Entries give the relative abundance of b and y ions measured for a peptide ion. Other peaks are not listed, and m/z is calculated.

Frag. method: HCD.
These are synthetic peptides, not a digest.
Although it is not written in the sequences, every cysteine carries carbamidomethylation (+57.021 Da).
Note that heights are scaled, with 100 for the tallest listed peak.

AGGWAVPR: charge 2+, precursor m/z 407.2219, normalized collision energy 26
<pre>
peak 129.07 8 b2
peak 175.12 3 y1
peak 186.09 5 b3
peak 272.17 22 y2
peak 314.68 10 y5²⁺
peak 343.19 3 y6²⁺
peak 371.24 25 y3
peak 371.70 1 y7²⁺
peak 372.17 10 b4
peak 442.28 100 y4
peak 443.20 6 b5
peak 542.27 2 b6
peak 628.36 10 y5
peak 685.38 13 y6
peak 742.40 12 y7
</pre>

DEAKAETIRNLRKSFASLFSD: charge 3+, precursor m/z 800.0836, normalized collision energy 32
<pre>
peak 134.04 18 y1
peak 221.08 100 y2
peak 245.08 47 b2
peak 316.11 7 b3
peak 368.15 16 y3
peak 444.21 2 b4
peak 515.25 4 b5
peak 644.29 1 b6
peak 699.38 2 b12²⁺
peak 763.43 1 b13²⁺
peak 877.98 3 y15²⁺
peak 915.99 3 b16²⁺
peak 942.50 6 y16²⁺
peak 959.51 12 b17²⁺
peak 978.02 14 y17²⁺
peak 1016.05 32 b18²⁺
peak 1042.07 7 y18²⁺
peak 1077.59 7 y19²⁺
peak 1089.59 21 b19²⁺
peak 1133.10 1 b20²⁺
</pre>

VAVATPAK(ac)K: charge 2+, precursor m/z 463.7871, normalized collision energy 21
<pre>
peak 147.11 8 y1
peak 171.11 88 b2
peak 270.18 44 b3
peak 293.68 6 y5²⁺
peak 317.22 3 y2
peak 341.22 19 b4
peak 378.73 36 y7²⁺
peak 388.26 2 y3
peak 414.25 7 y8²⁺
peak 442.27 13 b5
peak 485.31 67 y4
peak 586.36 64 y5
peak 610.36 2 b7
peak 657.39 100 y6
peak 756.46 90 y7
peak 780.46 3 b8
peak 827.50 24 y8
</pre>

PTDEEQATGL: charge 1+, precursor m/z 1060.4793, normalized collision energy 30
<pre>
peak 199.11 13 b2
peak 314.13 65 b3
peak 443.18 90 b4
peak 572.22 100 b5
peak 700.28 78 b6
peak 771.32 62 b7
peak 872.36 22 b8
</pre>

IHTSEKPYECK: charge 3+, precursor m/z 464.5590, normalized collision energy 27
<pre>
peak 147.11 3 y1
peak 251.15 47 b2
peak 307.14 18 y2
peak 348.65 46 y5²⁺
peak 352.20 8 b3
peak 397.21 1 b7²⁺
peak 412.70 2 y6²⁺
peak 436.19 5 y3
peak 439.23 2 b4
peak 477.22 3 y7²⁺
peak 520.74 11 y8²⁺
peak 543.27 3 b9²⁺
peak 568.27 7 b5
peak 571.26 100 y9²⁺
peak 599.25 10 y4
peak 623.28 3 b10²⁺
peak 639.79 22 y10²⁺
peak 696.30 48 y5
peak 824.40 3 y6
peak 953.44 2 y7
peak 1040.47 1 y8
</pre>

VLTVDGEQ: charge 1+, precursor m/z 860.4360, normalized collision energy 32
<pre>
peak 147.08 99 y1
peak 213.16 87 b2
peak 314.21 100 b3
peak 333.14 12 y3
peak 413.28 7 b4
peak 448.17 36 y4
peak 528.30 13 b5
peak 547.24 17 y5
peak 648.28 16 y6
peak 714.37 6 b7
</pre>

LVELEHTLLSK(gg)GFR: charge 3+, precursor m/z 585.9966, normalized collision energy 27
<pre>
peak 175.12 1 y1
peak 213.16 19 b2
peak 342.20 3 b3
peak 354.69 3 y5²⁺
peak 379.21 6 y3
peak 411.24 2 y6²⁺
peak 586.83 7 y9²⁺
peak 621.35 3 y4
peak 651.35 6 y10²⁺
peak 707.89 13 y11²⁺
peak 708.38 18 y5
peak 772.41 100 y12²⁺
peak 821.46 8 y6
peak 821.95 26 y13²⁺
peak 822.44 25 b7
peak 934.55 4 y7
peak 935.52 4 b8
peak 1035.59 5 y8
peak 1048.60 2 b9
peak 1172.65 1 y9
</pre>

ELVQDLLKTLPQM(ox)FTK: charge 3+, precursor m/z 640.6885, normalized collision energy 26
<pre>
peak 147.11 3 y1
peak 243.13 10 b2
peak 342.20 2 b3
peak 384.19 25 y6²⁺
peak 542.26 3 y4
peak 555.30 9 y9²⁺
peak 611.85 7 y10²⁺
peak 668.39 10 y11²⁺
peak 725.90 30 y12²⁺
peak 767.38 100 y6
peak 789.93 40 y13²⁺
peak 811.46 3 b7
peak 839.47 44 y14²⁺
peak 880.46 3 y7
peak 981.51 7 y8
peak 1040.60 3 b9
peak 1109.60 3 y9
</pre>

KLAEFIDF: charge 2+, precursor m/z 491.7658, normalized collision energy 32
<pre>
peak 166.09 100 y1
peak 242.19 4 b2
peak 281.11 57 y2
peak 313.22 10 b3
peak 442.27 14 b4
peak 589.33 50 b5
peak 702.42 23 b6
peak 817.45 37 b7
</pre>